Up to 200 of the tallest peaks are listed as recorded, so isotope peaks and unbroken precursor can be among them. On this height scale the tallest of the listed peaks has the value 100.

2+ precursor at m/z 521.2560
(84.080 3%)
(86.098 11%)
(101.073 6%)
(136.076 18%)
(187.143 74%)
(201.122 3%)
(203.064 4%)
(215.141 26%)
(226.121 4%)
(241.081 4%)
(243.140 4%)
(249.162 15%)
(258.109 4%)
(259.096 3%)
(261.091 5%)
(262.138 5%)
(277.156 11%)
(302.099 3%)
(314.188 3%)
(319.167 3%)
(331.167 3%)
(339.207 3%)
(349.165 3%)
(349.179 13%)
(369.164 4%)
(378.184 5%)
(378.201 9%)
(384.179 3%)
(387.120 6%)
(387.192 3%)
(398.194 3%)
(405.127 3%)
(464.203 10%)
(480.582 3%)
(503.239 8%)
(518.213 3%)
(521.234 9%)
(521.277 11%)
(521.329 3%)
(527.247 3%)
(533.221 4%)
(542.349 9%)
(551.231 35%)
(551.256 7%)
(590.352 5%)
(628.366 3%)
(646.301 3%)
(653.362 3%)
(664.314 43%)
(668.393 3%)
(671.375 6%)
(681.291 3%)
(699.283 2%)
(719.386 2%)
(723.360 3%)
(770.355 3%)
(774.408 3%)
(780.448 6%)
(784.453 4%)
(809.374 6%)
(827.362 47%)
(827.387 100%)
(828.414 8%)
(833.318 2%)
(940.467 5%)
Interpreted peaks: y2 +DK (262.138), y3 +S (349.179), y4 +D (464.203), y5 +S (551.231), y6 +I (664.314), y7 +Y (827.387), y8 +L (940.467), b2 +TL (215.141), b3 +Y (378.201), y3-H2O (331.167), y5-H2O (533.221), y6-H2O (646.301), y7-H2O (809.374), a2 (187.143), IS internal (201.122), LY-CO internal (249.162), LY internal (277.156), SDSD internal (405.127), imm. K-NH3 (84.080), imm. L/I (86.098), imm. Y (136.076)
Ranking: {"TLYISDSDK": 0.90}
Elemental formula: C45H72N10O18
Monoisotopic mass: 1040.5026 Da
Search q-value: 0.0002
Protein: Recombining binding protein suppressor of hairless (RBPJ, Q06330)
Protein positions: 127-135
Stretches of unproven order: D8-K9

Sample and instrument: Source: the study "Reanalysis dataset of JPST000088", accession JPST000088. Organism: Homo sapiens. Proteolytic enzyme: trypsin. Spectrometer: TripleTOF 5600.